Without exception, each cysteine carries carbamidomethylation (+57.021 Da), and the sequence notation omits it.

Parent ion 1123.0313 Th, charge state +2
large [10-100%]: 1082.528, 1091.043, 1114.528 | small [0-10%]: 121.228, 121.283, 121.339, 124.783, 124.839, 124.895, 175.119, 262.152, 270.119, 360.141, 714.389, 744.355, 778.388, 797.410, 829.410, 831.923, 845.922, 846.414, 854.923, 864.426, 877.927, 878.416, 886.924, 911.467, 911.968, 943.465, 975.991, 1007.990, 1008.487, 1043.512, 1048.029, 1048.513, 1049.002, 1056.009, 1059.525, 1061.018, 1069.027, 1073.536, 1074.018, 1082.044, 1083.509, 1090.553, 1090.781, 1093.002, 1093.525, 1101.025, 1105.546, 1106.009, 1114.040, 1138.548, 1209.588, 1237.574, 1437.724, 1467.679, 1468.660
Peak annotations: 175.12 y1 +R; 262.15 y2 +S; 778.39 y6; 1008.49 y8 +TE; 829.41 y14^2; 886.92 y15^2 +N(deam); 943.47 y16^2 +L; 1007.99 y17^2 +E; 360.14 b3 +TEE; 744.36 b6 +LN(deam)R; 1043.51 b9 +EVA; 1237.57 b11 +GH; 1467.68 b13 +TE; 854.92 b15^2 +QL; 714.39 y6-CH4SO; 797.41 y14-CH4SO^2; 877.93 y15-H2O^2; 878.42 y15-NH3^2; 911.47 y16-CH4SO^2; 975.99 y17-CH4SO^2; 1082.53 b10-H2O; 1083.51 b10-NH3; 1209.59 a11; 1114.04 precursor-H2O^2; 1114.53 precursor-NH3^2; 911.97 y16-CH4SO^2+i
Proposed sequence: TEELN(deam)REVAGHTEQLQM(ox)SR (near certain)
Explained intensity: 34%
Bonds covered: 11 of 18
Precursor neutral mass: 2244.048 Da
Residues the ladder does not order: T1-E2, E7-A9, G10-H11, T12-E13, Q14-L15, Q16-M17

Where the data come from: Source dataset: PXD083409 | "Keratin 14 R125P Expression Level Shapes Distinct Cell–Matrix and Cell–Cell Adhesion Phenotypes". The material is from Homo sapiens. The sample: material: integrin adhesion complexes from keratinocytes; time: 72 h culture; extract: DTBP-crosslinked integrin adhesion complex isolation, in-gel trypsin digestion. The digestion used trypsin. The mass spectrometer used for acquisition was Q Exactive HF.